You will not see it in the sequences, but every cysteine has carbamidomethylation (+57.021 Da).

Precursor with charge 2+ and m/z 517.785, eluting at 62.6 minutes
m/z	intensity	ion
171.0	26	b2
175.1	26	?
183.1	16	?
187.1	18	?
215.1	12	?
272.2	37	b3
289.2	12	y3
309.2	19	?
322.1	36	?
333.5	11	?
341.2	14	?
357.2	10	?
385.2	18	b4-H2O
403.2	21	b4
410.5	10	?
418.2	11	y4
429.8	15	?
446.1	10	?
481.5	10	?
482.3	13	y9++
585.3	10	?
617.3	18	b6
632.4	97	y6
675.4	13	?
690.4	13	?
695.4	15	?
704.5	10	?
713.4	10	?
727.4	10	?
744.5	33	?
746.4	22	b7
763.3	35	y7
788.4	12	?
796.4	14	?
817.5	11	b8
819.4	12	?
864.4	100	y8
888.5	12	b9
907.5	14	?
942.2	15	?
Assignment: AVTMITEAAK
Estimated probability: 0.99
Modified residues: none | Matched intensity: 53% | Backbone bonds with an ion: 8 of 9 | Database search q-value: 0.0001 | Measured neutral mass: 1033.555 Da | Stretches of unproven order: I5-T6

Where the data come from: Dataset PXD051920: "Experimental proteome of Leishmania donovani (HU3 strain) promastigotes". The sample derives from Leishmania donovani. Mid-log promastigotes lysed in SDS/urea buffer; S-Trap trypsin digestion or short-run SDS-PAGE in-gel digestion with trypsin or chymotrypsin; C18 desalting; nanoLC (180 min gradient, C18) on LTQ-Orbitrap Velos Pro, top-20 DDA with dynamic exclusion. Recorded for this sample: strain: HU3; material: promastigote cells; time: mid-logarithmic growth phase; medium: RPMI with 10% fetal bovine serum and hemin. Peptides were generated by digestion with trypsin. Which instrument? LTQ Orbitrap Velos. Fragments were measured at unit resolution, so match them within 0.5 m/z.